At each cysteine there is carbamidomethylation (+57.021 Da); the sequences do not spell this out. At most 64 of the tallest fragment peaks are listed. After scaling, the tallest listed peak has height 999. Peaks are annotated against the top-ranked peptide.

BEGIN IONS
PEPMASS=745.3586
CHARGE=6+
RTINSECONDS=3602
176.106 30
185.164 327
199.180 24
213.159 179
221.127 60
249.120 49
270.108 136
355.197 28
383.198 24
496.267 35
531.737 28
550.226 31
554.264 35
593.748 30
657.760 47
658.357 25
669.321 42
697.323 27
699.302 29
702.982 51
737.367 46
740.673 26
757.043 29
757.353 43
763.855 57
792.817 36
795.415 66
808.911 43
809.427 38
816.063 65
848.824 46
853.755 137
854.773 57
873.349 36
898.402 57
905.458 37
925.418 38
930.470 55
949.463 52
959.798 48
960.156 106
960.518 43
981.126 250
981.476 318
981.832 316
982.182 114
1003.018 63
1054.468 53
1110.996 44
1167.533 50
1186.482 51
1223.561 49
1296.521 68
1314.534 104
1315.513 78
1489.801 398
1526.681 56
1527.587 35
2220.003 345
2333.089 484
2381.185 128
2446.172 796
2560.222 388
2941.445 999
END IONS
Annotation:
  554.26 y4
  925.42 y8
  531.74 y9^2
  702.98 y18^3
  2220.00 y19
  740.67 y19^3
  2333.09 y20
  2446.17 y21
  816.06 y21^3
  853.76 y22^3
  2941.45 y26
  213.16 b2
  1526.68 b14
  898.40 b17^2
  185.16 a2
  270.11 PGD internal
Plausible peptides:
1. IVFTGEGDHEPESQPGDIIILLDEKEHSTFAHAGQDLM(ox)M(ox)K (prob. 0.90)
Modified residues: oxidation on M38 and oxidation on M39
Theoretical neutral mass: 4466.1046 Da
Precursor mass error: +0.7 ppm
Share of listed intensity explained: 50%
Bond coverage: 11 of 39
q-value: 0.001
Protein: DnaJ-like-2, isoform A (Droj2, Q9VFV9)
Organism: Drosophila melanogaster
Neutral mass: 4466.108 Da

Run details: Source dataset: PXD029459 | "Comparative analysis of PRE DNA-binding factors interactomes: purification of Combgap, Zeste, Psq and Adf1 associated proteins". Sampled organism(s): Drosophila melanogaster. The sample: strain: S2 cells; material: nuclear extract; extract: immunoprecipitation eluate. enzyme=trypsin. What were the spectra measured on? Orbitrap Fusion Lumos.